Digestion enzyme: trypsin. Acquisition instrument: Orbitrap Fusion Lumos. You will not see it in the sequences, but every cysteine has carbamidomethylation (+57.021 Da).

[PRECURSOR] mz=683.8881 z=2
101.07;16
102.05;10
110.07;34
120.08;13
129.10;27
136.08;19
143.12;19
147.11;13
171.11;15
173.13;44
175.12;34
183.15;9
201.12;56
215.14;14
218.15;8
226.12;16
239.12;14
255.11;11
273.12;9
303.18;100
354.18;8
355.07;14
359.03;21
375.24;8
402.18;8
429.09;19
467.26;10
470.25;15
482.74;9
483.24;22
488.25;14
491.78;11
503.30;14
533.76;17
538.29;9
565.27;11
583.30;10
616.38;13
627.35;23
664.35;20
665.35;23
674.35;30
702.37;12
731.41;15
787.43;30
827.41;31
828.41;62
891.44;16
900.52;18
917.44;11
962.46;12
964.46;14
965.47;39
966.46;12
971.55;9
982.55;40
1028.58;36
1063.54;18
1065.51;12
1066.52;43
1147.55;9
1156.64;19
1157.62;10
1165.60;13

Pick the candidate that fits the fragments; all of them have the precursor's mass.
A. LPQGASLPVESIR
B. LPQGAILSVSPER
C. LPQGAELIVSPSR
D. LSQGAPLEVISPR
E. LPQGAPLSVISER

Answer: B
Matched b and y ions stand at 8 for A, 10 for B, 7 for C, 3 for D and 7 for E.

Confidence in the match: very strong, 99%
Ion assignments: 101.07 (imm. Q), 102.05 (imm. E), 175.12 (y1), 183.15 (a2), 467.26 (b5), 488.25 (y4), 627.35 (y12++), 674.35 (y6), 787.43 (y7), 900.52 (y8), 971.55 (y9), 1028.58 (y10), 1156.64 (y11)